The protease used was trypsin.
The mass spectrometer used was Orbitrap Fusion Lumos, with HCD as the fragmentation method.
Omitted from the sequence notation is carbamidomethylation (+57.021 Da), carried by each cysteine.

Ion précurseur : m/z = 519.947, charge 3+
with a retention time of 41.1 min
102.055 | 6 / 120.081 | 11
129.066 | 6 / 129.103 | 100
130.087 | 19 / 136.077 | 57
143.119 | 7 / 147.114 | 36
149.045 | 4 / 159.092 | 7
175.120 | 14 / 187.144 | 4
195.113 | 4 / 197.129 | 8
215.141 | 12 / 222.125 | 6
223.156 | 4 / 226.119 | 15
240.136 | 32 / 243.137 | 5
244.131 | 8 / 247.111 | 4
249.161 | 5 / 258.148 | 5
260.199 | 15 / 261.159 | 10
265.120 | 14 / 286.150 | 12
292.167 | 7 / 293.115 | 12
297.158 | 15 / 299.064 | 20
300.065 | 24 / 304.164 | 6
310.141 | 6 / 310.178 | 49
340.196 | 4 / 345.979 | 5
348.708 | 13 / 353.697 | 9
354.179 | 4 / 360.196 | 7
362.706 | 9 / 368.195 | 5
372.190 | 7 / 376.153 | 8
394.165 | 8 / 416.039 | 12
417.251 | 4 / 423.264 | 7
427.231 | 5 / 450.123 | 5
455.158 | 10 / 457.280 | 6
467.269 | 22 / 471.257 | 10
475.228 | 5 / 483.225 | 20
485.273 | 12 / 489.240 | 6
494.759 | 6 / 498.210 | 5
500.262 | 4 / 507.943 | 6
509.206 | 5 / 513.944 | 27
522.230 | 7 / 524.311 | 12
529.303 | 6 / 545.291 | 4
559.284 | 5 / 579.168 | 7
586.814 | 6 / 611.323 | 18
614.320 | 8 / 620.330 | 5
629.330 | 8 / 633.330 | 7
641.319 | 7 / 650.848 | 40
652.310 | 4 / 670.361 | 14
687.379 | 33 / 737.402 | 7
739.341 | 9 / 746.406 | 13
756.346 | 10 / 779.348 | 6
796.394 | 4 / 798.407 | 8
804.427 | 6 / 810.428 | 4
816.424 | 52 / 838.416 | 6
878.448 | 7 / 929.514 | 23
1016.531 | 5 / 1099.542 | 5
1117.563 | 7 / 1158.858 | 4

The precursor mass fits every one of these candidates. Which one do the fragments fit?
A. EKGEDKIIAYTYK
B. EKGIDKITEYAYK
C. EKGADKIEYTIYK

Choose C, EKGADKIEYTIYK. Matched b and y ions per candidate: 4 for A, 4 for B and 12 for C.

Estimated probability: 99%
Matched peaks:
102.055 → a1
129.066 → internal GA
129.103 → y1-18
130.087 → y1-17
136.077 → immonium Y
147.114 → y1
187.144 → internal TI-28
197.129 → internal TI-18
215.141 → internal TI
240.136 → b2-18
243.137 → internal IE
244.131 → internal DK
247.111 → internal YT-18
258.148 → b2
265.120 → internal YT
292.167 → y2-18
293.115 → internal EY
297.158 → b3-18
310.178 → y2
362.706 → b7-18^2+
368.195 → b4-18
372.190 → internal KGAD
376.153 → internal EYT-18
394.165 → internal EYT
423.264 → y3
427.231 → b8-18^2+
483.225 → b5-18
513.944 → parent-18^3+
524.311 → y4
529.303 → y8^2+
559.284 → b10-18^2+
586.814 → y9^2+
611.323 → b6-18
629.330 → b6
650.848 → y11^2+
670.361 → y5-17
687.379 → y5
798.407 → y6-18
816.424 → y6
929.514 → y7
1117.563 → b10-18